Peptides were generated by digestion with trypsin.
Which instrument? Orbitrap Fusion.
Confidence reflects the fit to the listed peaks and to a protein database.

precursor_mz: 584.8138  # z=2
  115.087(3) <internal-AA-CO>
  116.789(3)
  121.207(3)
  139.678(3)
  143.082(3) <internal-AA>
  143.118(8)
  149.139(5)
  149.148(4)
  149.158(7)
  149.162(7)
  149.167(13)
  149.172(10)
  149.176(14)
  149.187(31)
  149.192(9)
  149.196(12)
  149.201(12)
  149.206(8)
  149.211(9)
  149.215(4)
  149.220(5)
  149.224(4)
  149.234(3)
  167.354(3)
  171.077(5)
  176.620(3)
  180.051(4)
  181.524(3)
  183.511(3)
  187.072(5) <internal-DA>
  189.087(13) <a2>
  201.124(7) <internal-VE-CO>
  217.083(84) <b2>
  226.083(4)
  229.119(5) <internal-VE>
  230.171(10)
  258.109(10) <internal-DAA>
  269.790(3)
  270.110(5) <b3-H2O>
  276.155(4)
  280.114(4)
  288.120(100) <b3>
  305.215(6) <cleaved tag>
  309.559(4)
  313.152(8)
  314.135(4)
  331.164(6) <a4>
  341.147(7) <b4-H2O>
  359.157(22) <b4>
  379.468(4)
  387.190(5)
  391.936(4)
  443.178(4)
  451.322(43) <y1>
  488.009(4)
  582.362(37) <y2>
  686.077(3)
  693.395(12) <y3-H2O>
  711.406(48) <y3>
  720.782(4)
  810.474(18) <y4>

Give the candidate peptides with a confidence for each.
TDAAVEMK[TMTpro] (very high, 99%)

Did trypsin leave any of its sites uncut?
Count: 0.